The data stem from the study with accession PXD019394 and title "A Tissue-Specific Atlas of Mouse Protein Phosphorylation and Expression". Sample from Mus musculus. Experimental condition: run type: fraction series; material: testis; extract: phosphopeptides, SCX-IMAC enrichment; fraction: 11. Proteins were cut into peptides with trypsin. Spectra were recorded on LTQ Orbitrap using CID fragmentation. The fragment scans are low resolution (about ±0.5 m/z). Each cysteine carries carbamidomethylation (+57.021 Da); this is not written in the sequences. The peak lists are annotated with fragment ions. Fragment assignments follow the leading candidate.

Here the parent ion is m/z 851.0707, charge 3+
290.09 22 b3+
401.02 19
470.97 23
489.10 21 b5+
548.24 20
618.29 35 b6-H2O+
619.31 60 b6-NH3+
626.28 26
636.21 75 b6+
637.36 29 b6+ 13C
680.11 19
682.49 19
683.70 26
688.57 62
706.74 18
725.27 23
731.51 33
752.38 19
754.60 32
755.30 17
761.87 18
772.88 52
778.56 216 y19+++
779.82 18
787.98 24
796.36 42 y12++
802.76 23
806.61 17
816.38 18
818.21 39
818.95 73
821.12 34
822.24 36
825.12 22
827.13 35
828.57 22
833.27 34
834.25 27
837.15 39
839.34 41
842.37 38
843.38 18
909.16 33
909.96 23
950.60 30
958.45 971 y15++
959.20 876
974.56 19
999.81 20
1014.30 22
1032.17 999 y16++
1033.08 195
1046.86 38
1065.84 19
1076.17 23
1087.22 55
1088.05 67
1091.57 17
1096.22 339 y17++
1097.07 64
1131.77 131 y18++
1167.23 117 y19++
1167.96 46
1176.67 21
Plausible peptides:
#1 SMAAQFPVQNNLFEEQERQER	99%
Mods: none; Monoisotopic mass: 2550.1921 Da; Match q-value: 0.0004; Source protein: TRAF-type zinc finger domain-containing protein 1 (Trafd1, Q3UDK1); Organism: Mus musculus; Measured neutral mass: 2550.190 Da; Stretches of unproven order: S1-M2, P7-Q9, N10-R21